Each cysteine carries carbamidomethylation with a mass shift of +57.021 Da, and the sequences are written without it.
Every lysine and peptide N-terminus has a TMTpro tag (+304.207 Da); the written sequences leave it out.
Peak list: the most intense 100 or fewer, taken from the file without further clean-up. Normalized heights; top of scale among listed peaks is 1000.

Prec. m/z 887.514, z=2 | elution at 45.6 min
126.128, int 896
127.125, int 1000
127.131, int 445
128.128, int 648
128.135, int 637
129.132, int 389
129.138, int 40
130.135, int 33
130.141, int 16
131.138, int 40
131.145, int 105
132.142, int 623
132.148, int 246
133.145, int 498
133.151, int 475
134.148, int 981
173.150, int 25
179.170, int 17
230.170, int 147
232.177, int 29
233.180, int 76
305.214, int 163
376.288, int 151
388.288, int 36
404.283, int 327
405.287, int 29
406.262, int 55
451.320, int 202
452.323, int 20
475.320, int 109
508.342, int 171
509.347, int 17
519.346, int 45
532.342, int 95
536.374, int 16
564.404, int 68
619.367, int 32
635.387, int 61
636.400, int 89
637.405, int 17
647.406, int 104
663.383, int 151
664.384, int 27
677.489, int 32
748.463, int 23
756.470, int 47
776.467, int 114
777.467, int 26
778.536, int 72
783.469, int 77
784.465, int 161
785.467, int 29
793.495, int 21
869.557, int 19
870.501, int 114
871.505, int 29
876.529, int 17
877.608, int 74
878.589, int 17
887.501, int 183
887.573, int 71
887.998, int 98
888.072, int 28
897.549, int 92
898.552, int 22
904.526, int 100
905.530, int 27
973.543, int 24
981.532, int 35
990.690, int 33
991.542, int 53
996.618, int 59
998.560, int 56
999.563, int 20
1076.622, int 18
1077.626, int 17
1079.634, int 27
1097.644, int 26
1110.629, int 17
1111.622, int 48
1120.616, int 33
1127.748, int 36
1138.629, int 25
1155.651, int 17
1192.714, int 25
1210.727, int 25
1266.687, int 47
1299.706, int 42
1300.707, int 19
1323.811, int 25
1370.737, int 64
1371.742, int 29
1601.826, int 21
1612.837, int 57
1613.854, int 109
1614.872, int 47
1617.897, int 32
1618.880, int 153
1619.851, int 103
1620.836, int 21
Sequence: VAGMLQSFQGK
Certainty: 99%
Backbone bonds with an ion: 10 of 10 | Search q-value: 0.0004 | Protein's organism: Homo sapiens | Stretches of unproven order: none
Fragment ions:
* 127.125 = tag reporter
* 134.148 = tag reporter
* 126.128 = tag reporter
* 128.128 = tag reporter
* 128.135 = tag reporter
* 132.142 = tag reporter
* 133.145 = tag reporter
* 133.151 = tag reporter
* 127.131 = tag reporter
* 129.132 = tag reporter
* 404.283 = b1+
* 132.148 = tag reporter
* 451.320 = y1+
* 508.342 = y2+
* 305.214 = whole tag
* 376.288 = a1+
* 663.383 = b4+
* 870.501 = y5+
* 776.467 = b5+
* 475.320 = b2+
* 131.145 = tag reporter
* 904.526 = b6+
* 532.342 = b3+
* 636.400 = y3+
* 783.469 = y4+
* 1370.737 = y10+
* 635.387 = a4+
* 998.560 = y6+
* 1266.687 = b9+
* 1299.706 = y9+
* 129.138 = tag reporter
* 131.138 = tag reporter
* 981.532 = y6-NH3+
* 130.135 = tag reporter
* 1120.616 = b8-H2O+
* 871.505 = y5+ 13C
* 1371.742 = y10+ 13C
* 405.287 = b1+ 13C
* 905.530 = b6+ 13C
* 664.384 = b4+ 13C
* 777.467 = b5+ 13C
* 1138.629 = b8+
* 973.543 = b7-H2O+
* 452.323 = y1+ 13C
* 999.563 = y6+ 13C
* 1300.707 = y9+ 13C
* 1110.629 = a8+
* 637.405 = y3+ 13C
* 509.347 = y2+ 13C
* 876.529 = a6+
* 130.141 = tag reporter

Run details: The sample was taken from Homo sapiens. Conditions of this sample: material: cells; health: childhood B cell precursor acute lymphoblastic leukemia; extract: soluble protein after heat treatment; fraction: 56. Digestion enzyme: trypsin. Mass spectrometer: Q Exactive HF. Fragmentation method: HCD.